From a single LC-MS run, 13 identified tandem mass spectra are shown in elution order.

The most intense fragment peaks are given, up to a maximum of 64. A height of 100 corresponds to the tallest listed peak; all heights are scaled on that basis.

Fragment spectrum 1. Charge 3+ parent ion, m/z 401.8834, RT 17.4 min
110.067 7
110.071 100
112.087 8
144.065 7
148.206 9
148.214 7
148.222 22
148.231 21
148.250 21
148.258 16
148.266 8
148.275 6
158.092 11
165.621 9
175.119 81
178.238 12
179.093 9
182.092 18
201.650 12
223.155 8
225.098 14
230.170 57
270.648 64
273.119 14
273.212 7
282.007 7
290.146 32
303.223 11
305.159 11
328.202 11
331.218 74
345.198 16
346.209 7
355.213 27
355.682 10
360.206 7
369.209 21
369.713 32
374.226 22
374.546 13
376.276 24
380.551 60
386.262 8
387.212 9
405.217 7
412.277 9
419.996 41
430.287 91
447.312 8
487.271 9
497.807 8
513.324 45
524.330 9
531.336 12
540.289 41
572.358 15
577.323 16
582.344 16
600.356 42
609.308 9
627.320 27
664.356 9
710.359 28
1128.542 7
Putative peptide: (tmt)-TVM(ox)SHIDR, 99%
Molecular formula: C47[13C]4H87N14[15N]O16S
Bond coverage: 6 of 7
Species: Felis catus
Stretches of unproven order: H5-I6
Assigned peaks:
110.067 7 ?
110.071 100 Imm-H
112.087 8 Imm-R-17
144.065 7 ?
148.206 9 ?
148.214 7 ?
148.222 22 ?
148.231 21 ?
148.250 21 ?
148.258 16 ?
148.266 8 ?
148.275 6 ?
158.092 11 y1-17
165.621 9 ?
175.119 81 y1
178.238 12 ?
179.093 9 ?
182.092 18 ?
201.650 12 ?
223.155 8 ?
225.098 14 SH internal
230.170 57 whole tag
270.648 64 y4^2+
273.119 14 y2-17
273.212 7 ?
282.007 7 ?
290.146 32 y2
303.223 11 a1
305.159 11 y5-18^2+
328.202 11 ?
331.218 74 b1
345.198 16 ?
346.209 7 ?
355.213 27 ?
355.682 10 ?
360.206 7 ?
369.209 21 ?
369.713 32 ?
374.226 22 ?
374.546 13 ?
376.276 24 ?
380.551 60 p-64^3+
386.262 8 ?
387.212 9 ?
405.217 7 ?
412.277 9 b2-18
419.996 41 ?
430.287 91 b2
447.312 8 ?
487.271 9 ?
497.807 8 ?
513.324 45 b3-64
524.330 9 ?
531.336 12 ?
540.289 41 y4
572.358 15 ?
577.323 16 b3
582.344 16 ?
600.356 42 b4-64
609.308 9 y5-18
627.320 27 y5
664.356 9 b4
710.359 28 y6-64
1128.542 7 ?

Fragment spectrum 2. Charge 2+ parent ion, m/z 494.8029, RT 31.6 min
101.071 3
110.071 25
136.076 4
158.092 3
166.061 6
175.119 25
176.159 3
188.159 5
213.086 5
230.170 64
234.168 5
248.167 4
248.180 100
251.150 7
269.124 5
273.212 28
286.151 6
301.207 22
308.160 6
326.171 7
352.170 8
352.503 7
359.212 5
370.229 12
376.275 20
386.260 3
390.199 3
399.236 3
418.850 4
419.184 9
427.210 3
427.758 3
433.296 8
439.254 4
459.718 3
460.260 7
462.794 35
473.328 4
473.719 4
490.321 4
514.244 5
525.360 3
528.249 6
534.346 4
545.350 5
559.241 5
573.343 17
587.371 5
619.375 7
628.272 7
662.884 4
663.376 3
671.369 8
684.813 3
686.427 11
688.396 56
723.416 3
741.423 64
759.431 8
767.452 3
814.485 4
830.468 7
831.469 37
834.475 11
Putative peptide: (tmt)-ETLLAGR, 90%
Molecular formula: C40[13C]4H78N11[15N]O13
Bond coverage: 5 of 6
Species: Felis catus
Stretches of unproven order: A5-G6
Assigned peaks:
101.071 3 ?
110.071 25 ?
136.076 4 ?
158.092 3 y1-17
166.061 6 ?
175.119 25 y1
176.159 3 ?
188.159 5 ?
213.086 5 ?
230.170 64 whole tag
234.168 5 ?
248.167 4 ?
248.180 100 ?
251.150 7 ?
269.124 5 ?
273.212 28 ?
286.151 6 y3-17
301.207 22 ?
308.160 6 ?
326.171 7 ?
352.170 8 ?
352.503 7 ?
359.212 5 b1
370.229 12 ?
376.275 20 ?
386.260 3 ?
390.199 3 ?
399.236 3 y4-17
418.850 4 ?
419.184 9 ?
427.210 3 ?
427.758 3 ?
433.296 8 ?
439.254 4 ?
459.718 3 ?
460.260 7 b2
462.794 35 ?
473.328 4 ?
473.719 4 ?
490.321 4 ?
514.244 5 ?
525.360 3 ?
528.249 6 ?
534.346 4 ?
545.350 5 a3
559.241 5 ?
573.343 17 b3
587.371 5 ?
619.375 7 ?
628.272 7 ?
662.884 4 ?
663.376 3 ?
671.369 8 ?
684.813 3 ?
686.427 11 b4
688.396 56 ?
723.416 3 ?
741.423 64 ?
759.431 8 ?
767.452 3 ?
814.485 4 b6
830.468 7 ?
831.469 37 ?
834.475 11 ?

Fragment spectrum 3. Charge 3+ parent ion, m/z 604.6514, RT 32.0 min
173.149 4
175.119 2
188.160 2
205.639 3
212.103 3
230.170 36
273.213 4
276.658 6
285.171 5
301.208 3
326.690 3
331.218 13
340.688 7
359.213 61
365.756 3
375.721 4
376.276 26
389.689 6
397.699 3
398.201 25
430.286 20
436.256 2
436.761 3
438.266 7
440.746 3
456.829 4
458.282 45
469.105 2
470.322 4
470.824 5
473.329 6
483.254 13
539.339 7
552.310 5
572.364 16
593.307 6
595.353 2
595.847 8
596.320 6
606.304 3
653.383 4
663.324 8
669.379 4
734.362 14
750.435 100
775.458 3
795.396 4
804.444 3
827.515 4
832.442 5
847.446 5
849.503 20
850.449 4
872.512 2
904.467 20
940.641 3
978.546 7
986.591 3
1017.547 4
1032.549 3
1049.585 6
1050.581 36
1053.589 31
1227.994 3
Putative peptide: (tmt)-AHNQDLGLAGSC(cam)LAR, 99%
Molecular formula: C72[13C]4H127N24[15N]O24S
Bond coverage: 11 of 14
Species: Felis catus
Stretches of unproven order: S11-A14
Assigned peaks:
173.149 4 ?
175.119 2 y1
188.160 2 ?
205.639 3 ?
212.103 3 ?
230.170 36 whole tag
273.213 4 a1
276.658 6 b3^2+
285.171 5 ?
301.208 3 b1
326.690 3 ?
331.218 13 ?
340.688 7 b4^2+
359.213 61 ?
365.756 3 ?
375.721 4 ?
376.276 26 ?
389.689 6 b5-17^2+
397.699 3 ?
398.201 25 b5^2+
430.286 20 ?
436.256 2 ?
436.761 3 ?
438.266 7 b2
440.746 3 ?
456.829 4 ?
458.282 45 ?
469.105 2 ?
470.322 4 ?
470.824 5 ?
473.329 6 ?
483.254 13 b7^2+
539.339 7 ?
552.310 5 b3
572.364 16 ?
593.307 6 ?
595.353 2 ?
595.847 8 ?
596.320 6 ?
606.304 3 y5
653.383 4 ?
663.324 8 y6
669.379 4 ?
734.362 14 y7
750.435 100 ?
775.458 3 ?
795.396 4 b5
804.444 3 ?
827.515 4 ?
832.442 5 ?
847.446 5 y8
849.503 20 ?
850.449 4 ?
872.512 2 ?
904.467 20 y9
940.641 3 ?
978.546 7 ?
986.591 3 ?
1017.547 4 y10
1032.549 3 ?
1049.585 6 ?
1050.581 36 ?
1053.589 31 ?
1227.994 3 ?

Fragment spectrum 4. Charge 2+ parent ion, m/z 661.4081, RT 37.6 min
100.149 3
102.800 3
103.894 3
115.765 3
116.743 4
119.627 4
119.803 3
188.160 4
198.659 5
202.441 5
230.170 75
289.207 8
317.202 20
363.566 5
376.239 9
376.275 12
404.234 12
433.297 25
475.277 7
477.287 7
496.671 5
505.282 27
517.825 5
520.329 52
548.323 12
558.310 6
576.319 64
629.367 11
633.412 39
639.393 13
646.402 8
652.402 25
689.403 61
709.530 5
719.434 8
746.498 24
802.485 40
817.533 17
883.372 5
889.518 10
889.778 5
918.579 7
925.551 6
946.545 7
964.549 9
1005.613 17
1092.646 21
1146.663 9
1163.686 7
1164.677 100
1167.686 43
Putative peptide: (tmt)-SSTAIISGK(tmt), 99%
Molecular formula: C52[13C]8H106N12[15N]2O18
Bond coverage: 8 of 8
Species: Felis catus
Stretches of unproven order: none
Assigned peaks:
100.149 3 ?
102.800 3 ?
103.894 3 ?
115.765 3 ?
116.743 4 ?
119.627 4 ?
119.803 3 ?
188.160 4 ?
198.659 5 ?
202.441 5 ?
230.170 75 whole tag
289.207 8 a1
317.202 20 b1
363.566 5 ?
376.239 9 a2
376.275 12 y1
404.234 12 b2
433.297 25 y2
475.277 7 ?
477.287 7 a3
496.671 5 ?
505.282 27 b3
517.825 5 ?
520.329 52 y3
548.323 12 a4
558.310 6 b4-18
576.319 64 b4
629.367 11 ?
633.412 39 y4
639.393 13 ?
646.402 8 ?
652.402 25 p-18^2+
689.403 61 b5
709.530 5 ?
719.434 8 ?
746.498 24 y5
802.485 40 b6
817.533 17 y6
883.372 5 ?
889.518 10 b7
889.778 5 ?
918.579 7 y7
925.551 6 ?
946.545 7 b8
964.549 9 ?
1005.613 17 y8
1092.646 21 ?
1146.663 9 ?
1163.686 7 ?
1164.677 100 ?
1167.686 43 ?

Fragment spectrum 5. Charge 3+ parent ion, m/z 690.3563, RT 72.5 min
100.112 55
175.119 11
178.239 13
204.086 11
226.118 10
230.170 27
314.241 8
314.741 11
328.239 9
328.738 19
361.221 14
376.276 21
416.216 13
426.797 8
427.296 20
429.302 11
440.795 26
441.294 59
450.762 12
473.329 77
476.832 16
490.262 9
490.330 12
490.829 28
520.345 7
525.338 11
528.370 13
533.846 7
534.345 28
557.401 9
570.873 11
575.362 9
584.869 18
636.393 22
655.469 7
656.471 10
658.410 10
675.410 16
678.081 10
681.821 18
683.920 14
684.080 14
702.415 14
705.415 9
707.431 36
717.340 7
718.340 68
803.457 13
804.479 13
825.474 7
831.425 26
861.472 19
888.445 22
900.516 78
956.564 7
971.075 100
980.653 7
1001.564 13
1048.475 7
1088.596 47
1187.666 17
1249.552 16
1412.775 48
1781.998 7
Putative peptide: (tmt)-AC(cam)GAEIGC(cam)SNIAYPK(tmt), 99%
Molecular formula: C83[13C]8H147N21[15N]2O27S2
Bond coverage: 9 of 14
Species: Felis catus
Stretches of unproven order: A1-E5, S9-N10
Assigned peaks:
100.112 55 ?
175.119 11 ?
178.239 13 ?
204.086 11 ?
226.118 10 ?
230.170 27 whole tag
314.241 8 ?
314.741 11 ?
328.239 9 ?
328.738 19 ?
361.221 14 ?
376.276 21 y1
416.216 13 ?
426.797 8 ?
427.296 20 ?
429.302 11 ?
440.795 26 ?
441.294 59 ?
450.762 12 ?
473.329 77 y2
476.832 16 ?
490.262 9 a3
490.330 12 ?
490.829 28 ?
520.345 7 ?
525.338 11 ?
528.370 13 ?
533.846 7 ?
534.345 28 ?
557.401 9 ?
570.873 11 ?
575.362 9 ?
584.869 18 ?
636.393 22 y3
655.469 7 ?
656.471 10 ?
658.410 10 ?
675.410 16 ?
678.081 10 ?
681.821 18 ?
683.920 14 ?
684.080 14 ?
702.415 14 ?
705.415 9 ?
707.431 36 y4
717.340 7 ?
718.340 68 b5
803.457 13 ?
804.479 13 ?
825.474 7 ?
831.425 26 b6
861.472 19 ?
888.445 22 b7
900.516 78 ?
956.564 7 ?
971.075 100 ?
980.653 7 ?
1001.564 13 ?
1048.475 7 b8
1088.596 47 ?
1187.666 17 ?
1249.552 16 b10
1412.775 48 ?
1781.998 7 ?

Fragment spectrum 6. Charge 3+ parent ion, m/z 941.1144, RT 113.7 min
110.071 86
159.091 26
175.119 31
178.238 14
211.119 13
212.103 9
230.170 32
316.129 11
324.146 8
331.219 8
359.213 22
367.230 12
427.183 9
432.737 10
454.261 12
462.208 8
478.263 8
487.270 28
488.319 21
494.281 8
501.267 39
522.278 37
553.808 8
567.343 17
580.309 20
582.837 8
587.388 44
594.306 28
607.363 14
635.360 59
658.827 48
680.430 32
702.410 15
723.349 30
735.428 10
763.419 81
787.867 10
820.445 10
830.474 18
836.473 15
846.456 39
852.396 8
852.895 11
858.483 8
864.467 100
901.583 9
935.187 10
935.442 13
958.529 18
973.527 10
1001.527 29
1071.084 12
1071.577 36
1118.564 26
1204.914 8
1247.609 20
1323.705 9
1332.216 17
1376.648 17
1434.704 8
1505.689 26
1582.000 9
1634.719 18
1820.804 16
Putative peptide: (tmt)-EYLQTHWEEEEC(cam)QQDVSLLR, 99%
Molecular formula: C119[13C]4H186N31[15N]O42S
Bond coverage: 17 of 19
Species: Felis catus
Stretches of unproven order: S17-L19
Assigned peaks:
110.071 86 Imm-H
159.091 26 Imm-W
175.119 31 y1
178.238 14 ?
211.119 13 ?
212.103 9 ?
230.170 32 whole tag
316.129 11 WE internal
324.146 8 HW internal
331.219 8 a1
359.213 22 b1
367.230 12 ?
427.183 9 ?
432.737 10 ?
454.261 12 ?
462.208 8 ?
478.263 8 ?
487.270 28 ?
488.319 21 y4
494.281 8 a2
501.267 39 b6^2+
522.278 37 b2
553.808 8 ?
567.343 17 ?
580.309 20 ?
582.837 8 ?
587.388 44 y5
594.306 28 b7^2+
607.363 14 a3
635.360 59 b3
658.827 48 b8^2+
680.430 32 ?
702.410 15 y6
723.349 30 b9^2+
735.428 10 a4
763.419 81 b4
787.867 10 b10^2+
820.445 10 ?
830.474 18 y7
836.473 15 a5
846.456 39 b5-18
852.396 8 b11^2+
852.895 11 b11^2+ M+1
858.483 8 ?
864.467 100 b5
901.583 9 ?
935.187 10 ?
935.442 13 p-17^3+
958.529 18 y8
973.527 10 a6
1001.527 29 b6
1071.084 12 ?
1071.577 36 ?
1118.564 26 y9
1204.914 8 ?
1247.609 20 y10
1323.705 9 ?
1332.216 17 ?
1376.648 17 y11
1434.704 8 ?
1505.689 26 y12
1582.000 9 ?
1634.719 18 y13
1820.804 16 y14

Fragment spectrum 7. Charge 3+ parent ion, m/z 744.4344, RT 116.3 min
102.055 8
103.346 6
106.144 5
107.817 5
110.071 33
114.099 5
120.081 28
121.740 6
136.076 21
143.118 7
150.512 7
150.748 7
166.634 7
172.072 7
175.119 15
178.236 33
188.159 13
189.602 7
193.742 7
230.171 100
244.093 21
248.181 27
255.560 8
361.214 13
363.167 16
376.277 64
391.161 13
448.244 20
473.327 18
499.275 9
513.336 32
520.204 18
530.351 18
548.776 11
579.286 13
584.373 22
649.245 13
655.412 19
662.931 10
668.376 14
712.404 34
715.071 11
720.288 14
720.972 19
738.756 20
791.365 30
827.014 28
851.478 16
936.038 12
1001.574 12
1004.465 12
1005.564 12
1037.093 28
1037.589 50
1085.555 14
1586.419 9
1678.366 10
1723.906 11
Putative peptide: (tmt)-MSMPDVNLNLK(tmt)GPK(tmt), 99%
Molecular formula: C90[13C]12H174N21[15N]3O26S2
Bond coverage: 8 of 13
Species: Felis catus
Stretches of unproven order: P4-D5, V6-N7, L8-K11
Assigned peaks:
102.055 8 ?
103.346 6 ?
106.144 5 ?
107.817 5 ?
110.071 33 ?
114.099 5 ?
120.081 28 ?
121.740 6 ?
136.076 21 ?
143.118 7 ?
150.512 7 ?
150.748 7 ?
166.634 7 ?
172.072 7 ?
175.119 15 ?
178.236 33 ?
188.159 13 ?
189.602 7 ?
193.742 7 ?
230.171 100 whole tag
244.093 21 ?
248.181 27 ?
255.560 8 ?
361.214 13 b1
363.167 16 ?
376.277 64 y1
391.161 13 ?
448.244 20 b2
473.327 18 y2
499.275 9 ?
513.336 32 ?
520.204 18 ?
530.351 18 y3
548.776 11 ?
579.286 13 b3
584.373 22 ?
649.245 13 ?
655.412 19 ?
662.931 10 y8-17^2+
668.376 14 ?
712.404 34 ?
715.071 11 ?
720.288 14 ?
720.972 19 y9^2+
738.756 20 p-17^3+
791.365 30 b5
827.014 28 y11^2+
851.478 16 b11^2+
936.038 12 y13^2+
1001.574 12 ?
1004.465 12 b7
1005.564 12 ?
1037.093 28 ?
1037.589 50 ?
1085.555 14 ?
1586.419 9 ?
1678.366 10 ?
1723.906 11 ?

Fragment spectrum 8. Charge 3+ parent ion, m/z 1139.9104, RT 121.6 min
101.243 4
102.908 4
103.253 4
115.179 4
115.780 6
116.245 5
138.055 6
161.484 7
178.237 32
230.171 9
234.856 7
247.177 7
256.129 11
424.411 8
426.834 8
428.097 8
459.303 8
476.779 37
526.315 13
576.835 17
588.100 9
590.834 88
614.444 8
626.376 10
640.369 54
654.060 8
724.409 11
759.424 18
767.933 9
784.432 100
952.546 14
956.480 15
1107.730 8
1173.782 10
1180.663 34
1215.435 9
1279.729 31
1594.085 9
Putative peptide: (tmt)-K(tmt)YSDVEVPASVTGYSFASDGDPGTGSPLR, 90%
Molecular formula: C145[13C]8H235N35[15N]2O51
Bond coverage: 8 of 28
Species: Felis catus
Stretches of unproven order: K1-D4, P8-A9, V11-D19, G20-D21, P22-R29
Assigned peaks:
101.243 4 ?
102.908 4 ?
103.253 4 ?
115.179 4 ?
115.780 6 ?
116.245 5 ?
138.055 6 ?
161.484 7 ?
178.237 32 ?
230.171 9 whole tag
234.856 7 ?
247.177 7 ?
256.129 11 PAS internal
424.411 8 ?
426.834 8 ?
428.097 8 ?
459.303 8 ?
476.779 37 b4^2+
526.315 13 b5^2+
576.835 17 ?
588.100 9 ?
590.834 88 b6^2+
614.444 8 ?
626.376 10 ?
640.369 54 b7^2+
654.060 8 ?
724.409 11 b9^2+
759.424 18 b10-17^2+
767.933 9 b10^2+
784.432 100 y8
952.546 14 b4
956.480 15 y10
1107.730 8 ?
1173.782 10 ?
1180.663 34 b6
1215.435 9 ?
1279.729 31 b7
1594.085 9 ?

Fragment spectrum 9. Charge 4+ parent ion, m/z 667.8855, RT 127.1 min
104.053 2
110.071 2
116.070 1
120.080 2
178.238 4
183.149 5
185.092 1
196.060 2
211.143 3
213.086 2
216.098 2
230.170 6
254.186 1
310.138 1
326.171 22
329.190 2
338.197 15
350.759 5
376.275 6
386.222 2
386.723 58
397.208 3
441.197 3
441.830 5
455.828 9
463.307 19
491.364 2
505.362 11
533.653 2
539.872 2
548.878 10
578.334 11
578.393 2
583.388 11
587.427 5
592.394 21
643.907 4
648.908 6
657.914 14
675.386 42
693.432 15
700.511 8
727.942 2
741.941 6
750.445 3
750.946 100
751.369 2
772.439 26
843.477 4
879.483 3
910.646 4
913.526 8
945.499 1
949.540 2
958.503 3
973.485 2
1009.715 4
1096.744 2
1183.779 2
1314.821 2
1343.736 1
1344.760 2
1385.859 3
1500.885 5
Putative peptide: (tmt)-K(tmt)IPIVSSMADPLDAPPDSK(tmt), 99%
Molecular formula: C111[13C]12H205N24[15N]3O35S
Bond coverage: 16 of 18
Species: Felis catus
Stretches of unproven order: P3-I4, P11-L12
Assigned peaks:
104.053 2 Imm-M
110.071 2 ?
116.070 1 ?
120.080 2 ?
178.238 4 ?
183.149 5 IP-28 internal
185.092 1 DP-28 internal
196.060 2 ?
211.143 3 IP internal
213.086 2 DP internal
216.098 2 ?
230.170 6 whole tag
254.186 1 ?
310.138 1 PPD internal
326.171 22 DPL internal
329.190 2 y4-18^2+
338.197 15 y4^2+
350.759 5 b2^2+
376.275 6 y1
386.222 2 ?
386.723 58 y5^2+
397.208 3 ADPL internal
441.197 3 DPLD internal
441.830 5 ?
455.828 9 b4^2+
463.307 19 y2
491.364 2 ?
505.362 11 b5^2+
533.653 2 ?
539.872 2 b6-18^2+
548.878 10 b6^2+
578.334 11 y3
578.393 2 ?
583.388 11 b7-18^2+
587.427 5 b1
592.394 21 b7^2+
643.907 4 ?
648.908 6 b8-18^2+
657.914 14 b8^2+
675.386 42 y4
693.432 15 b9^2+
700.511 8 b2
727.942 2 ?
741.941 6 b10-18^2+
750.445 3 ?
750.946 100 b10^2+
751.369 2 ?
772.439 26 y5
843.477 4 y6
879.483 3 ?
910.646 4 b4
913.526 8 b13^2+
945.499 1 ?
949.540 2 ?
958.503 3 y7
973.485 2 ?
1009.715 4 b5
1096.744 2 b6
1183.779 2 b7
1314.821 2 b8
1343.736 1 ?
1344.760 2 ?
1385.859 3 b9
1500.885 5 b10

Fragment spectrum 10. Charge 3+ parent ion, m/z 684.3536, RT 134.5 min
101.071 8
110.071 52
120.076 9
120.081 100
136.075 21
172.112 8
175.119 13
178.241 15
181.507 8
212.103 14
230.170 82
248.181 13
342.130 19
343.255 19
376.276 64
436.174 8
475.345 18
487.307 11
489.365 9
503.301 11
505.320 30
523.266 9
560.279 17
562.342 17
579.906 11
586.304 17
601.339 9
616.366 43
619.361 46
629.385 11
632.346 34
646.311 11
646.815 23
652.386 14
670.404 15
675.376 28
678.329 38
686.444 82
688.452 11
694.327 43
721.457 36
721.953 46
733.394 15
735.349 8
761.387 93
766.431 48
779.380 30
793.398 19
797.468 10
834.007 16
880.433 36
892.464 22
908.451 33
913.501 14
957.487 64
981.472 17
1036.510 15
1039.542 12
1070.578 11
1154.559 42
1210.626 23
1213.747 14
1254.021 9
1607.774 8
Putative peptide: (tmt)-LWSPEDITSVGNAYNR, 98%
Molecular formula: C88[13C]4H140N23[15N]O29
Bond coverage: 9 of 15
Species: Felis catus
Stretches of unproven order: W2-S3, P4-D6, G11-N12, A13-N15
Assigned peaks:
101.071 8 ?
110.071 52 ?
120.076 9 ?
120.081 100 ?
136.075 21 Imm-Y
172.112 8 ?
175.119 13 y1
178.241 15 ?
181.507 8 ?
212.103 14 ?
230.170 82 whole tag
248.181 13 ?
342.130 19 ?
343.255 19 b1
376.276 64 ?
436.174 8 ?
475.345 18 ?
487.307 11 ?
489.365 9 ?
503.301 11 ?
505.320 30 ?
523.266 9 y4
560.279 17 ?
562.342 17 ?
579.906 11 ?
586.304 17 ?
601.339 9 ?
616.366 43 b3
619.361 46 ?
629.385 11 ?
632.346 34 ?
646.311 11 ?
646.815 23 ?
652.386 14 ?
670.404 15 ?
675.376 28 ?
678.329 38 ?
686.444 82 ?
688.452 11 ?
694.327 43 y6
721.457 36 ?
721.953 46 ?
733.394 15 ?
735.349 8 ?
761.387 93 ?
766.431 48 ?
779.380 30 ?
793.398 19 y7
797.468 10 ?
834.007 16 ?
880.433 36 y8
892.464 22 ?
908.451 33 ?
913.501 14 ?
957.487 64 b6
981.472 17 y9
1036.510 15 ?
1039.542 12 ?
1070.578 11 b7
1154.559 42 ?
1210.626 23 ?
1213.747 14 ?
1254.021 9 ?
1607.774 8 ?
Likely also present: (tmt)-TTAEEFQTFFNEK(tmt) (3+), giving y1 376.28, b3 503.30, y2 505.32, y3 619.36, b4 632.35, b5 761.39, y4 766.43, y5 913.50, b7 1036.51

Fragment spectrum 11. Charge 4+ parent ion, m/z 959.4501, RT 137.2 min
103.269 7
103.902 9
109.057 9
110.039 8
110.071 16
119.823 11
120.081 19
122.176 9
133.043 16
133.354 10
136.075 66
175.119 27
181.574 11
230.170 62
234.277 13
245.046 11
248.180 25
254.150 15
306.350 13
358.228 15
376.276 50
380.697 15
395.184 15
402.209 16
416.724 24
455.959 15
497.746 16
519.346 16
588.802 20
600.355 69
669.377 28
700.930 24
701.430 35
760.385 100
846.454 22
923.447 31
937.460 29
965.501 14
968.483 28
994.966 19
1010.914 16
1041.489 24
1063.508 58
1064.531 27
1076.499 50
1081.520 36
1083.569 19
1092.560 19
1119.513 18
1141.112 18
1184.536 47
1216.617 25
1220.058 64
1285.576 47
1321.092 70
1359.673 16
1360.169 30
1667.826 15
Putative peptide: (tmt)-EAGIC(cam)YASIAMATDYDC(cam)WK(tmt)EHEEAVSVDR, 90%
Molecular formula: C159[13C]8H254N40[15N]2O55S3
Bond coverage: 13 of 28
Species: Felis catus
Stretches of unproven order: E1-I4, A7-S8, T13-D14, C17-E20, H21-D28
Assigned peaks:
103.269 7 ?
103.902 9 ?
109.057 9 ?
110.039 8 ?
110.071 16 Imm-H
119.823 11 ?
120.081 19 ?
122.176 9 ?
133.043 16 Imm-C(cam)
133.354 10 ?
136.075 66 Imm-Y
175.119 27 y1
181.574 11 ?
230.170 62 whole tag
234.277 13 ?
245.046 11 ?
248.180 25 ?
254.150 15 ?
306.350 13 ?
358.228 15 ?
376.276 50 ?
380.697 15 ?
395.184 15 ?
402.209 16 ?
416.724 24 ?
455.959 15 ?
497.746 16 ?
519.346 16 ?
588.802 20 ?
600.355 69 b4
669.377 28 ?
700.930 24 ?
701.430 35 ?
760.385 100 b5
846.454 22 ?
923.447 31 b6
937.460 29 y13^2+
965.501 14 ?
968.483 28 ?
994.966 19 y14^2+
1010.914 16 ?
1041.489 24 y9
1063.508 58 b8-18
1064.531 27 ?
1076.499 50 y15^2+
1081.520 36 b8
1083.569 19 ?
1092.560 19 ?
1119.513 18 ?
1141.112 18 ?
1184.536 47 y17^2+
1216.617 25 ?
1220.058 64 y18^2+
1285.576 47 y19^2+
1321.092 70 y20^2+
1359.673 16 ?
1360.169 30 ?
1667.826 15 ?

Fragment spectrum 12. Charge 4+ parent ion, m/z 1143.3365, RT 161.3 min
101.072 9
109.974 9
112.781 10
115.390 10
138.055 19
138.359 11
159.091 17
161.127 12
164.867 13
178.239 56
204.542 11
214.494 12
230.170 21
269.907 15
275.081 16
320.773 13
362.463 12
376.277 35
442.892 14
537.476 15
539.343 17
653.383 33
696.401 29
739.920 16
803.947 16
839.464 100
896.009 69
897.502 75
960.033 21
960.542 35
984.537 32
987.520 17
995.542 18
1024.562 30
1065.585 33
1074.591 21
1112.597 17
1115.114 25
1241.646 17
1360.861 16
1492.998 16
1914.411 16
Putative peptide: (tmt)-DLDK(tmt)ANYLSQALQAGTVWVNC(cam)YDVFGAQSPFGGYK(tmt), 90%
Molecular formula: C200[13C]12H316N47[15N]3O60S
Bond coverage: 13 of 34
Species: Felis catus
Stretches of unproven order: D1-L8, A14-T16, V17-A27, P30-F31
Assigned peaks:
101.072 9 Imm-Q
109.974 9 ?
112.781 10 ?
115.390 10 ?
138.055 19 ?
138.359 11 ?
159.091 17 Imm-W
161.127 12 ?
164.867 13 ?
178.239 56 ?
204.542 11 ?
214.494 12 ?
230.170 21 whole tag
269.907 15 ?
275.081 16 NC(cam) internal
320.773 13 ?
362.463 12 ?
376.277 35 y1
442.892 14 ?
537.476 15 ?
539.343 17 y2
653.383 33 y4
696.401 29 b8^2+
739.920 16 b9^2+
803.947 16 b10^2+
839.464 100 b11^2+
896.009 69 b12^2+
897.502 75 y6
960.033 21 b13^2+
960.542 35 b13^2+ M+1
984.537 32 y7
987.520 17 ?
995.542 18 ?
1024.562 30 ?
1065.585 33 b16-18^2+
1074.591 21 b16^2+
1112.597 17 y8
1115.114 25 b17-18^2+
1241.646 17 ?
1360.861 16 ?
1492.998 16 ?
1914.411 16 ?

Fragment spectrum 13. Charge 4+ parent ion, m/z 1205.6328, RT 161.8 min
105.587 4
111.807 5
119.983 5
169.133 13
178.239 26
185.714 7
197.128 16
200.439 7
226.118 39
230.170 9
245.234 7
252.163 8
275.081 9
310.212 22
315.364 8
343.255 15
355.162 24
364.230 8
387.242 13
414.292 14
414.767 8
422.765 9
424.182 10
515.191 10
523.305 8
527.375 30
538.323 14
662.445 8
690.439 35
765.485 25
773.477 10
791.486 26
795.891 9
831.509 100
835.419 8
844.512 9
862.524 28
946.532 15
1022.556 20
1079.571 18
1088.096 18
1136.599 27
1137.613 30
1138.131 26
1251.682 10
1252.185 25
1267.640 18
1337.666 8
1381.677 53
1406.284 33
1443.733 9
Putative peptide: (tmt)-LALYTAC(cam)GGMNPQEC(cam)LPVILDVGTENEDLLK(tmt)DPLYIGLR, 90%
Molecular formula: C208[13C]8H350N50[15N]2O65S3
Bond coverage: 17 of 38
Species: Felis catus
Stretches of unproven order: P12-L16, P17-I19, L20-V22, G23-D28, L29-K31, P33-R39
Assigned peaks:
105.587 4 ?
111.807 5 ?
119.983 5 ?
169.133 13 PV-28 internal
178.239 26 ?
185.714 7 ?
197.128 16 PV internal
200.439 7 ?
226.118 39 PQ internal
230.170 9 whole tag
245.234 7 ?
252.163 8 ?
275.081 9 C(cam)GG internal
310.212 22 LPV internal
315.364 8 ?
343.255 15 b1
355.162 24 PQE internal
364.230 8 ?
387.242 13 ?
414.292 14 b2
414.767 8 ?
422.765 9 ?
424.182 10 ?
515.191 10 PQEC(cam) internal
523.305 8 ?
527.375 30 b3
538.323 14 PVILD internal
662.445 8 a4
690.439 35 b4
765.485 25 y11^2+
773.477 10 b5-18
791.486 26 b5
795.891 9 ?
831.509 100 y7
835.419 8 ?
844.512 9 b6-18
862.524 28 b6
946.532 15 y8
1022.556 20 b7
1079.571 18 b8
1088.096 18 y17^2+
1136.599 27 b9
1137.613 30 ?
1138.131 26 ?
1251.682 10 y20^2+
1252.185 25 y20^2+ M+1
1267.640 18 b10
1337.666 8 ?
1381.677 53 b11
1406.284 33 y23^2+
1443.733 9 ?

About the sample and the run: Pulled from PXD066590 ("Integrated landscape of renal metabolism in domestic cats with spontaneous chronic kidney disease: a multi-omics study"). Organism of origin: Felis catus. The sample: material: kidney medulla. The protease used was trypsin. What were the spectra measured on? Orbitrap Fusion Lumos.